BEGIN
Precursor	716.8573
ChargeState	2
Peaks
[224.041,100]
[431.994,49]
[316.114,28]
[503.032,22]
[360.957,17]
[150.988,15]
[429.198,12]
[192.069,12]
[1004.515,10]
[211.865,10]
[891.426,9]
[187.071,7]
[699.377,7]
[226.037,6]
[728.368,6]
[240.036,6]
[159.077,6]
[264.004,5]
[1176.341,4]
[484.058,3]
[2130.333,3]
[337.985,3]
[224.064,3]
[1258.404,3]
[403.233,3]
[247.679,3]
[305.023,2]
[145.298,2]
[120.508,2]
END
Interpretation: DAEIIYGHNATTK (fairly confident)
Modified residues: none; Molecular formula: C62H97N17O22; Bond coverage: 5 of 12; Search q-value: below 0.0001; Observed mass: 1431.700 Da; Stretches of unproven order: D1-A2, G7-K13
Peak labels: 159.077 a2; 187.071 b2; 316.114 b3; 429.198 b4; 728.368 y7; 891.426 y8; 1004.515 y9

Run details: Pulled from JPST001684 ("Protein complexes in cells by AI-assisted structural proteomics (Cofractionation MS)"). The sample derives from Bacillus subtilis subsp. subtilis str. 168. Peptides were produced with trypsin as the protease. Spectra from Q Exactive.